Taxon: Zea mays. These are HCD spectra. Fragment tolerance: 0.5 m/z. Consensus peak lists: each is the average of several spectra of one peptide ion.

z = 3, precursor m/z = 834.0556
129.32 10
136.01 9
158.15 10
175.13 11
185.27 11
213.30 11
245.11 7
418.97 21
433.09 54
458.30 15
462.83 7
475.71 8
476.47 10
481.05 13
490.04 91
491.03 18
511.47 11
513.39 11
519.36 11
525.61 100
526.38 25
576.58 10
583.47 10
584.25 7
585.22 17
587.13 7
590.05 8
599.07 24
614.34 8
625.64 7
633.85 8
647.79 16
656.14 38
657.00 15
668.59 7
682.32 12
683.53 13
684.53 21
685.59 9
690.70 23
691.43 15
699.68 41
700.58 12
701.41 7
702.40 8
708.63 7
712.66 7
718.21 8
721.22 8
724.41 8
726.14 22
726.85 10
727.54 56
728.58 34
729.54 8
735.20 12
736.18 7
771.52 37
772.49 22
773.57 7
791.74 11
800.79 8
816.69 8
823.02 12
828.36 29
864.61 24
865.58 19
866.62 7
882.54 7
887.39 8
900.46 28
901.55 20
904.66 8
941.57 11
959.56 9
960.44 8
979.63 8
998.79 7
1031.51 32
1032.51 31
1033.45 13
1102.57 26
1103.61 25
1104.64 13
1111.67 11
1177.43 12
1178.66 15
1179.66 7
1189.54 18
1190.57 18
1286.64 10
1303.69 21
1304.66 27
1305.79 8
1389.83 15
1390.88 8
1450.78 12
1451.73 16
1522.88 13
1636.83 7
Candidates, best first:
  NRIETLHN[+0.9840]AFNSAMESTGYTSR, favoured, 70%
  NRIETLHNAFN[+0.9840]SAMESTGYTSR, outside chance, 30%
Peaks accounted for (first sequence): 175.13 y1 | 433.09 b7^2 | 513.39 b4 | 526.38 y4 | 583.47 y5 | 614.34 b5 | 656.14 b11^2 | 684.53 y6 | 685.59 y6+i | 699.68 b12^2 | 726.14 y13^2 | 727.54 b6 | 728.58 b6+i | 771.52 y7 | 772.49 y7+i | 828.36 precursor-H2O^3 | 864.61 b7 | 882.54 y8-H2O | 887.39 y16^2 | 900.46 y8 | 901.55 y8+i | 959.56 b17^2 | 979.63 b8 | 1031.51 y9 | 1102.57 y10 | 1189.54 y11 | 1286.64 y12-NH3 | 1303.69 y12 | 1450.78 y13 | 1636.83 y15